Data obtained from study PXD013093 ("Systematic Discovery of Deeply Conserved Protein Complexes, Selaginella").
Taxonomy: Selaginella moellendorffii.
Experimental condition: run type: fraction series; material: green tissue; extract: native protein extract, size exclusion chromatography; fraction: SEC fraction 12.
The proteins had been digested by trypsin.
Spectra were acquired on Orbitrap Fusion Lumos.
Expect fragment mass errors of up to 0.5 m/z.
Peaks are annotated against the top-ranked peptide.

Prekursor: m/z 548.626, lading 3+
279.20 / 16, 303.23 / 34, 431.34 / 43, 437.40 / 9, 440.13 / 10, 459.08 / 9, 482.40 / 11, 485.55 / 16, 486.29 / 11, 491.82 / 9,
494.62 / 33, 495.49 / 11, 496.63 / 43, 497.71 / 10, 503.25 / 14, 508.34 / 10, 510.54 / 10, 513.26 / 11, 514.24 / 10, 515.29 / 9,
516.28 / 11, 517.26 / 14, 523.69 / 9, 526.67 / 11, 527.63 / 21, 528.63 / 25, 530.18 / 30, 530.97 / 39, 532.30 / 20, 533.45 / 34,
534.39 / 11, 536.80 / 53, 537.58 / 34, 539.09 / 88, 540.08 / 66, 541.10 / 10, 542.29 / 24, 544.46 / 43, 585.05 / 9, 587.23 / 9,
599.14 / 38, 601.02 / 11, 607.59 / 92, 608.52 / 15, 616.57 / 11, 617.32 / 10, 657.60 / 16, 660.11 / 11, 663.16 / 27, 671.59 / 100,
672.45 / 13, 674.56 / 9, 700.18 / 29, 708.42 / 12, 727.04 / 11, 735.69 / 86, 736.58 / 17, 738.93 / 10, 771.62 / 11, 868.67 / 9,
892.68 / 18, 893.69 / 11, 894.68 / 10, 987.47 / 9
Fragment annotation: 303.23 [y3], 431.34 [y4], 437.40 [b8 2+ or b4-H2O], 494.62 [b9 2+], 544.46 [y5], 607.59 [b11 2+], 657.60 [y6], 671.59 [b12 2+], 700.18 [b13 2+], 735.69 [b14 2+], 771.62 [y7], 987.47 [b9]
Sequences that fit:
* NRPSPSFSNLLQGAR (99%)
Mods: none
Molecular formula: C70H114N24O22
Calculated mass: 1642.8540 Da
Explained intensity: 34%
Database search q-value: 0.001